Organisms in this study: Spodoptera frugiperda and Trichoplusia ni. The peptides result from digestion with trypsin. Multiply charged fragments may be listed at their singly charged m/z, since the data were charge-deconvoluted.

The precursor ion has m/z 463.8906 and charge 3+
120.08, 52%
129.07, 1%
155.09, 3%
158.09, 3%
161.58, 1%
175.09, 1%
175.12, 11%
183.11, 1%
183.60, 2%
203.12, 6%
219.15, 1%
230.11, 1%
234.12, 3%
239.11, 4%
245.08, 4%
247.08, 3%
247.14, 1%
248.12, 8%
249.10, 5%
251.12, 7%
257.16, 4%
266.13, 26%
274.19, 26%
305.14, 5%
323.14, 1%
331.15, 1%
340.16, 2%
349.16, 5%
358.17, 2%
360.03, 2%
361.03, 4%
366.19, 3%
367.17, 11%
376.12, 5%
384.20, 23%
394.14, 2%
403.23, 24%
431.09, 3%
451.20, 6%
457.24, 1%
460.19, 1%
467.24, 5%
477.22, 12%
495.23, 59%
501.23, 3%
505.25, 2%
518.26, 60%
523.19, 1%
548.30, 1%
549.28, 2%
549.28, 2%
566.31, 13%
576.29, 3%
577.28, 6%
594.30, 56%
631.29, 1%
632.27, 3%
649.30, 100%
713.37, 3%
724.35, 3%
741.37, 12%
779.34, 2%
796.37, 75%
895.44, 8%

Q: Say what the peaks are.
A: y1 at 175.12 | y2 at 274.19 | y3 at 403.23 | y4 at 518.26 | y5 at 649.30 | y6 at 796.37 | y7 at 895.44 | b2 at 266.13 | b3 at 367.17 | b4 at 495.23 | b4++ at 248.12 | b5 at 594.30 | b6 at 741.37 | y1-NH3 at 158.09 | y2-NH3 at 257.16 | y4-NH3 at 501.23 | y4-NH3++ at 251.12 | y5-H2O at 631.29 | y5-NH3 at 632.27 | y6-NH3 at 779.34 | b2-NH3 at 249.10 | b3-H2O at 349.16 | b3-H2O++ at 175.09 | b4-H2O at 477.22 | b4-H2O++ at 239.11 | b5-H2O at 576.29 | b5-NH3 at 577.28 | b6-NH3 at 724.35 | a4 at 467.24 | a5 at 566.31 | a6 at 713.37 | int. VF-CO at 219.15 | int. QT at 230.11 | int. DE at 245.08 | int. MD at 247.08 | int. VF at 247.14 | int. QTQ-H2O at 340.16 | int. QTQ at 358.17 | int. MDE at 376.12 | int. FMD at 394.14 | int. QTQV at 457.24 | int. FMDE at 523.19 | immonium F at 120.08

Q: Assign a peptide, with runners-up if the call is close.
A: HQTQVFMDEVR [confident, 99%]